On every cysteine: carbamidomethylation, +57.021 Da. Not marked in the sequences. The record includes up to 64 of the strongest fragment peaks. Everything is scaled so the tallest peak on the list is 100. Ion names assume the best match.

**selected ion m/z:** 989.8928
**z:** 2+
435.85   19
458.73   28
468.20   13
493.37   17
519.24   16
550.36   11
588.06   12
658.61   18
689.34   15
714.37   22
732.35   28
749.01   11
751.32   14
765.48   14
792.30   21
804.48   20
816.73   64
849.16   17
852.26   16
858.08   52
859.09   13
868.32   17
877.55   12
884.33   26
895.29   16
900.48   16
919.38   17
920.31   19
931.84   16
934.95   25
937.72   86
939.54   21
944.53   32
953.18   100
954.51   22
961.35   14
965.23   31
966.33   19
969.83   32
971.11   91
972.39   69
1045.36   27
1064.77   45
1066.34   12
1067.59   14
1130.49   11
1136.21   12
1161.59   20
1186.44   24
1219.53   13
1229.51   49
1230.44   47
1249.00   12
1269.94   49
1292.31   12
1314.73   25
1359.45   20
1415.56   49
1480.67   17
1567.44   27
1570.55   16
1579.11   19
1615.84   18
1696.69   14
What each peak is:
493.37	b4
689.34	y6
732.35	b6-H2O
804.48	y7
895.29	b7-H2O
919.38	y8
1066.34	y9
1229.51	y10
1230.44	y10 iso1
1359.45	b11-H2O
1415.56	y11
1615.84	y13
Candidate sequences:
1. ESM[+15.9949]EAWYM[+15.9949]DDSALDQR, probability 90%
Mods: oxidation on M3 and oxidation on M8 | Elemental formula: C81H119N21O33S2 | Bond coverage: 8 of 15 | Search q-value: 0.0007 | Protein's organism: Ceratopteris richardii | Precursor neutral mass: 1977.771 Da | Residues the ladder does not order: E1-M3, S11-R16

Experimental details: The origin of the sample is Ceratopteris richardii. Recorded for this sample: run type: fraction series; material: frond extract; extract: native extract, size exclusion chromatography. Peptides were generated by digestion with trypsin. Which instrument? Orbitrap Fusion. Fragment masses are of low resolution, good to about 0.5 m/z.